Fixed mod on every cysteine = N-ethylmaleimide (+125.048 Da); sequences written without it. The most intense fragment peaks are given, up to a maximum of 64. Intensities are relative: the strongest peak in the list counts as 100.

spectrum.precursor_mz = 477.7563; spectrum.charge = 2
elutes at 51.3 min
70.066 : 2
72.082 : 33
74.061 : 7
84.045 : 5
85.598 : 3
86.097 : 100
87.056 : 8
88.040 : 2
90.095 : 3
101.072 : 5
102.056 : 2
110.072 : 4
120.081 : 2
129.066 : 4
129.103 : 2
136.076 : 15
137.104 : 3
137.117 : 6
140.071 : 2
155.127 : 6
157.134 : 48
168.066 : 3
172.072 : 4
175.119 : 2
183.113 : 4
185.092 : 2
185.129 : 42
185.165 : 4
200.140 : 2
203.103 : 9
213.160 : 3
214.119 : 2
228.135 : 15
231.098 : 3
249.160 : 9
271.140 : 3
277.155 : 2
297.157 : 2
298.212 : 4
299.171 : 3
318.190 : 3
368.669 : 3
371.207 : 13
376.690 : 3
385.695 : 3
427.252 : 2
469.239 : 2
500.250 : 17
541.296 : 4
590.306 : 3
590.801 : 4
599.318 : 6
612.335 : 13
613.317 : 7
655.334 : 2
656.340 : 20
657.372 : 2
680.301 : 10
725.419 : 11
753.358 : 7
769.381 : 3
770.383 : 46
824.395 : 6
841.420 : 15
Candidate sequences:
- LANGVEWR[+10.0083] (confidence 99%)
Modified residues: a heavy SILAC label on R8
Chemical formula: C36[13C]6H65N9[15N]4O12
Calculated monoisotopic mass: 953.4958 Da
Precursor error: +2.3 ppm
Cleavages seen: 7 of 7
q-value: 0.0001
Taxon: Drosophila melanogaster
Assignments: [(371.207, "y2"), (500.250, "y3"), (599.318, "y4"), (656.340, "y5"), (385.695, "y6++"), (841.420, "y7"), (185.129, "b2"), (299.171, "b3"), (770.383, "b7"), (376.690, "y6-H2O++"), (824.395, "y7-NH3"), (753.358, "b7-NH3"), (157.134, "a2"), (469.239, "precursor-NH3++"), (172.072, "internal-NG"), (271.140, "internal-NGV"), (72.082, "imm V"), (84.045, "imm E-H2O"), (86.097, "imm L/I"), (87.056, "imm N"), (102.056, "imm E")]

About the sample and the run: Material from Drosophila melanogaster was analysed. The sample: strain: S2R+; material: cells; silac mix: Hakai knockdown (heavy) vs lacZ control knockdown (light), forward. Proteins were cut into peptides with trypsin. Precursors were fragmented using HCD; instrument: Q Exactive Plus.